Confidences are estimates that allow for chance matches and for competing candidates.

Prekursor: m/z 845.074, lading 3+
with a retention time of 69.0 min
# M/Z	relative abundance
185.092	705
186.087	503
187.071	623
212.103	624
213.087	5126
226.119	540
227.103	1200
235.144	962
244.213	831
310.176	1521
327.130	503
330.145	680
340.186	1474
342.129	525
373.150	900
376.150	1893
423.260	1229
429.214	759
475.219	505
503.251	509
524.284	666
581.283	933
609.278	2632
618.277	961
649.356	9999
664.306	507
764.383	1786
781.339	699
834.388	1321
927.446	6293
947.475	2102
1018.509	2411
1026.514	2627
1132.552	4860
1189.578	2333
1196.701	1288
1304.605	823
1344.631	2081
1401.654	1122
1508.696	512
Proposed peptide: GEWVHPQIANPDYVYDPELYK [99%]
Monoisotopic mass: 2532.1961 Da | Matched intensity: 90% | Bonds covered: 15 of 20 | Taxon: Entamoeba histolytica | Residues whose order the peaks leave open: G1-E2, V4-H5, P6-Q7, P17-E18, Y20-K21
Assignments:
185.092 int PD-CO
186.087 int AN
187.071 b_2
212.103 int NP
213.087 int PD
226.119 int PQ
227.103 int PE
310.176 y_2
327.130 int NPD
340.186 int PEL
342.129 int DPE
373.150 b_3
376.150 int PDY
423.260 y_3
475.219 int PDYV
503.251 int PELY
524.284 int PQIAN
581.283 a_5
609.278 b_5
649.356 y_5
664.306 b_12-NH3^2
764.383 y_6
834.388 b_7
927.446 y_7
947.475 b_8
1018.509 b_9
1026.514 y_8
1132.552 b_10
1189.578 y_9
1304.605 y_10
1344.631 b_12
1401.654 y_11

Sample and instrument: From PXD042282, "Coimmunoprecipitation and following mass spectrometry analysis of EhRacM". Derived from Entamoeba histolytica HM-1:IMSS. The sample: strain: HM-1:IMSS; material: trophozoites; genotype: HA-EhRacM overexpression; treatment: DSP crosslinking; medium: BIS medium; extract: anti-HA co-immunoprecipitation eluate. Protease for the digest: trypsin. Which instrument? Orbitrap Fusion Lumos.